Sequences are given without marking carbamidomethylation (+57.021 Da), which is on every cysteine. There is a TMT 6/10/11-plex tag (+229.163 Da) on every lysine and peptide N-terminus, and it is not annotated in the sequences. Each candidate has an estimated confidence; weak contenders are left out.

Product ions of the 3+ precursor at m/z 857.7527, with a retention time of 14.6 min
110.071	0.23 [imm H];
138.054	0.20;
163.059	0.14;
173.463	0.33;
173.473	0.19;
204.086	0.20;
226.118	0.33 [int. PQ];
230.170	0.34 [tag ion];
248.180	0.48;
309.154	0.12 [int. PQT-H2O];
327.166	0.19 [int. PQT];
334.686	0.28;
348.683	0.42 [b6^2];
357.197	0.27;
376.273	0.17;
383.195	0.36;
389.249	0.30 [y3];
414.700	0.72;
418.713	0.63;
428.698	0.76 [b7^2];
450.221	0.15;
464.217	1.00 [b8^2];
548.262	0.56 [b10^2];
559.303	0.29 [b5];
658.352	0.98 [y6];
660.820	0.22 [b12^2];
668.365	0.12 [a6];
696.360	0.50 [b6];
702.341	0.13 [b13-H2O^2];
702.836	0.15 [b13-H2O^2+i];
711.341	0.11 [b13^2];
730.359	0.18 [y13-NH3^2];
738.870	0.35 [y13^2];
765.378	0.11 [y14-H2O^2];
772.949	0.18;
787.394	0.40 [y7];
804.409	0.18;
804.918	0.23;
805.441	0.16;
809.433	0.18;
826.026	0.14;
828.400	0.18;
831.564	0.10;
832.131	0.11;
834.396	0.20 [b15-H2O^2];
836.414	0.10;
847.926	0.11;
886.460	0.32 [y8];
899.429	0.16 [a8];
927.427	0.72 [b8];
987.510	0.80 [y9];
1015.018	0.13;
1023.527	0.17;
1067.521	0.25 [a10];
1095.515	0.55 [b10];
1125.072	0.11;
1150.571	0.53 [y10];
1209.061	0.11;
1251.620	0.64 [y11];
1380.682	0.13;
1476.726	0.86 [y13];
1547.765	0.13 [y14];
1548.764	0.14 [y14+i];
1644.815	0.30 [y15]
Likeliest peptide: SAGGGHCAPAPQTYTVQ(+0.98)PGDTLR (confidence 99%)
Modified residues: deamidation on Q17 | Theoretical neutral mass: 2570.2386 Da | Precursor error: -0.9 ppm | Species: Chaetomium thermophilum | Observed mass: 2570.236 Da | Order not fixed by the main ion series: S1-G5, P11-Q12, P18-D20, T21-R23

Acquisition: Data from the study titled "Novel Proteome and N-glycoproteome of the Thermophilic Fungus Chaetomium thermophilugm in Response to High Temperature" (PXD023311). Sample species: Thermochaetoides thermophila. Recorded for this sample: strain: CGMCC 3.17990; material: mycelium; medium: CCM medium; time: 3 days growth; temperature: 30, 50 and 55 °C mixed in one TMT set; fraction: 11. Protease for the digest: trypsin. Precursors were fragmented using HCD; instrument: Q Exactive Plus.